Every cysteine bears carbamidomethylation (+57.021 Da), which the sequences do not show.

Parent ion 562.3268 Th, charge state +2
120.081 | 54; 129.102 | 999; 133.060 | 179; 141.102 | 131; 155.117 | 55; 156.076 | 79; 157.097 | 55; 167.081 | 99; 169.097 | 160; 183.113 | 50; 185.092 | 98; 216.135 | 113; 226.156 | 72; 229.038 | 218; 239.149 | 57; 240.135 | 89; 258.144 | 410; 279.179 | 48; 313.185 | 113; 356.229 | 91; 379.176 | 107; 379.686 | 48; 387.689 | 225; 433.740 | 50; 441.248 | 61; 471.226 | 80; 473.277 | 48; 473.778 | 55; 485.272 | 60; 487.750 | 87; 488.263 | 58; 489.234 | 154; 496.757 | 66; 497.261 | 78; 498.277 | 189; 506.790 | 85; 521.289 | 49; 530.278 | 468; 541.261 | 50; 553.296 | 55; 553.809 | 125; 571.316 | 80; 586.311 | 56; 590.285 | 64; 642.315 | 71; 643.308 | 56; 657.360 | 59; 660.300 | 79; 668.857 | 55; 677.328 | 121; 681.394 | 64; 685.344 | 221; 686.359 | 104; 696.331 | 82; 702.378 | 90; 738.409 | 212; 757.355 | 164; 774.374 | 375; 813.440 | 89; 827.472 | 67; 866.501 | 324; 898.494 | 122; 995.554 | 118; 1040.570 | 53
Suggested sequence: KPAGPSISKPAA - high, 99%
Formula: C50H86N14O15
Monoisotopic mass: 1122.6397 Da
Precursor error: -0.6 ppm
Cleavages seen: 6 of 11
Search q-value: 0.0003
Assigned peaks: y3 at 258.144, b9 at 866.501, b8 at 738.409, y11^2+ at 498.277, p-17^2+ at 553.809, y10 at 898.494, y11 at 995.554, internal SKP at 313.185, y3-18 at 240.135, b2 at 226.156, y9 at 827.472, y10-17^2+ at 441.248, b10-17^2+ at 473.778, y5 at 473.277, b3-18 at 279.179
Likely interfering peptide: KADSSPVKAGVETTTPSKQSNN (4+, m/z 562.29): y1 at 133.060, y5 at 590.285, y7 at 774.374, b8 at 813.440, b11 at 1040.570

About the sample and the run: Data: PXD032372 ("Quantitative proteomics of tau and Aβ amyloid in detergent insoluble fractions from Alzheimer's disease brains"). The sample is from Homo sapiens. Experimental condition: material: frontal cortex; clinical group: Alzheimer's disease. Protein digestion was performed with Lys-N. Recorded with HCD fragmentation (instrument: Orbitrap Eclipse).